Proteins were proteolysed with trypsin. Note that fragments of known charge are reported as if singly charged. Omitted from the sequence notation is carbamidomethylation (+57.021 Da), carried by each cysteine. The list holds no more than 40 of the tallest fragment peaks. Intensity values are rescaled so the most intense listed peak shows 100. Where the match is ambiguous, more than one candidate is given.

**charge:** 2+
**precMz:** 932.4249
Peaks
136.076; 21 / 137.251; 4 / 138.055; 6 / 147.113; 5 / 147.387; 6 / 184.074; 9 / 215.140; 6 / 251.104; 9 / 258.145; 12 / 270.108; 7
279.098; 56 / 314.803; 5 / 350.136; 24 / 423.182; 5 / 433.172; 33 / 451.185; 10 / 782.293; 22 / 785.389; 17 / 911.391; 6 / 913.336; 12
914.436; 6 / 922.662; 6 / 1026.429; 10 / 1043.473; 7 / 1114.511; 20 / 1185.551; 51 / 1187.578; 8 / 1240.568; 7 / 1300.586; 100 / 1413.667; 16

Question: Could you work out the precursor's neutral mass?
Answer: 1862.835 Da, which is the difference m/z − 1.00728 multiplied by 2.

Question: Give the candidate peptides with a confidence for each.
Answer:
- YDATIDAAEEHEMLQK (very high)

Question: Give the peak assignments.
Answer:
- 1300.59: y11
- 279.10: b2
- 1185.55: y10
- 433.17: b4-H2O
- 350.14: b3
- 136.08: imm(Y)
- 1114.51: y9
- 785.39: y6
- 1413.67: y12
- 258.15: y2-NH3
- 451.19: b4
- 251.10: a2
- 1043.47: y8
- 215.14: int TI
- 914.44: y7
- 147.11: y1